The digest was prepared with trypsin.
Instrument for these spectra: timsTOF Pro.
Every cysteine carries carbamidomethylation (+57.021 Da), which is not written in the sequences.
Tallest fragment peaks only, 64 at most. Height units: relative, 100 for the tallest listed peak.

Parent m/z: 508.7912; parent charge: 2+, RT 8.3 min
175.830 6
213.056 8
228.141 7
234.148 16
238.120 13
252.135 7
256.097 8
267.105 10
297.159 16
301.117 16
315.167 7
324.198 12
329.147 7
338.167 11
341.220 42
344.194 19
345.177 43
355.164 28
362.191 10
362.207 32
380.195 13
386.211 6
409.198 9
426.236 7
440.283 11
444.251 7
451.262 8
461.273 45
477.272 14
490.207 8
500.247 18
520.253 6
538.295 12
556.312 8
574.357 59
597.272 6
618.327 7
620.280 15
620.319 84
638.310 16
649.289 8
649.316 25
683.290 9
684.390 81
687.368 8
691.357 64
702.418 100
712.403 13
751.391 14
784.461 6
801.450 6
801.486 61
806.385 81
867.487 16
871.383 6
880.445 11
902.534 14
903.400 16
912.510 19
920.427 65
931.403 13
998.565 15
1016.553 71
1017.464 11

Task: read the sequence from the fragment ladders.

In neutral form, the 2+ precursor at m/z 508.7912 has a mass of 1015.568 Da.

In the y series, reading runs from the C-terminus and begins at water plus a proton (19.018):
y2 234.148: +215.130 = a gap consistent with K + S
y3 362.207: +128.059 = Q
y4 461.273: +99.066 = V
y5 574.357: +113.084 = L/I
y6 702.418: +128.061 = Q
y7 801.486: +99.068 = V
y8 902.534: +101.048 = T
MH+ - last y ion: 114.04 = N

For the b series, read from the N-terminus and start from a proton (1.007):
b? 315.167: +314.160 = a gap consistent with K + W
b? 556.312: +241.145 = a gap consistent with L/I + Q

Together the steps give NTVQLVQ[215.130], with each open stretch written as its mass. Each L may be isoleucine.

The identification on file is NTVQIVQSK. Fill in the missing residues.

215.130 Da is SK, whose residues add up to 215.127.
Peptide mass: 1015.566 Da (calculated).

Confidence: 0.99
Assigned peaks: y2 234.148 | b3-H2O 297.159 | b3 315.167 | internal-VQI 341.220 | y3-H2O 344.194 | y3-NH3 345.177 | y3 362.207 | y4-NH3 444.251 | y4 461.273 | b5-H2O 538.295 | b5 556.312 | y5 574.357 | y6 702.418 | y7-NH3 784.461 | y7 801.486 | y8 902.534